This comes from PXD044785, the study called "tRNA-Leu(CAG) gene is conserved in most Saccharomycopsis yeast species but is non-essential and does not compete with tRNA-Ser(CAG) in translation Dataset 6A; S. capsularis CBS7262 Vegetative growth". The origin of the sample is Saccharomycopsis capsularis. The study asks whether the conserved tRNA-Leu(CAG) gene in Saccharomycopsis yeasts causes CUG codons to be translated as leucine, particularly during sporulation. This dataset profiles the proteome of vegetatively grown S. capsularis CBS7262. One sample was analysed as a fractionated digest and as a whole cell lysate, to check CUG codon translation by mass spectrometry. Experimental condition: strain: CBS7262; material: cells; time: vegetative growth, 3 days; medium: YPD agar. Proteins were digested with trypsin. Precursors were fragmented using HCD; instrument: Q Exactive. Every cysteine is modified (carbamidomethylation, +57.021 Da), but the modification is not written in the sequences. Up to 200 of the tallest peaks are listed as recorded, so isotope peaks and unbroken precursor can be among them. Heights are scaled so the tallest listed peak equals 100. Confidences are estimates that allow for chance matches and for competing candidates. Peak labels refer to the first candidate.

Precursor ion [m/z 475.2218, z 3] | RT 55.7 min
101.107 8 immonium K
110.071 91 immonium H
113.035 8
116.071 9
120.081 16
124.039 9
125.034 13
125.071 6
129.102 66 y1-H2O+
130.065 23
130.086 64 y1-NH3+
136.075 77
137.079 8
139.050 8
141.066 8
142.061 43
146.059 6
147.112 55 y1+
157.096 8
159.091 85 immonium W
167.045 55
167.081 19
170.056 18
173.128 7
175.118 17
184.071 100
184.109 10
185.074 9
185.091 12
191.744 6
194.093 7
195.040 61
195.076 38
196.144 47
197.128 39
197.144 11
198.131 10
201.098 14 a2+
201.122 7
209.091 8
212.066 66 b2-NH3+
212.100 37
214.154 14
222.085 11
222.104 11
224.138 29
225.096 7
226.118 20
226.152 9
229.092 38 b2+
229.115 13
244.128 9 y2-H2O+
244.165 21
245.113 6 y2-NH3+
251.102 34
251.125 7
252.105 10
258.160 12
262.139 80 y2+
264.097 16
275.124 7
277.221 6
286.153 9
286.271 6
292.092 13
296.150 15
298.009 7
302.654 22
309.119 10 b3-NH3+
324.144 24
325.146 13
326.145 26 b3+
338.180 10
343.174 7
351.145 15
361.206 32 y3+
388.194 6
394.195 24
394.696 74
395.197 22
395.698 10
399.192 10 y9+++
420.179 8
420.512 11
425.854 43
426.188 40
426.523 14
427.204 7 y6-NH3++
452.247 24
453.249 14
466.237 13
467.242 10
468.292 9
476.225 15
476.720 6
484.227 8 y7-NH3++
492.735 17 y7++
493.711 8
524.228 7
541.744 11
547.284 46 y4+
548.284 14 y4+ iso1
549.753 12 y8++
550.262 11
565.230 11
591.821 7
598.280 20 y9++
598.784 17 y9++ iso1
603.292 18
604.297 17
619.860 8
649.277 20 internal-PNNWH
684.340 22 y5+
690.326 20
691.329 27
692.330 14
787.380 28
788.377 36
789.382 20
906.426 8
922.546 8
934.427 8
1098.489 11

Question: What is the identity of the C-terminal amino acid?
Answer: K = lysine.

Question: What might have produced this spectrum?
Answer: NNPNNWHWVDK (0.99)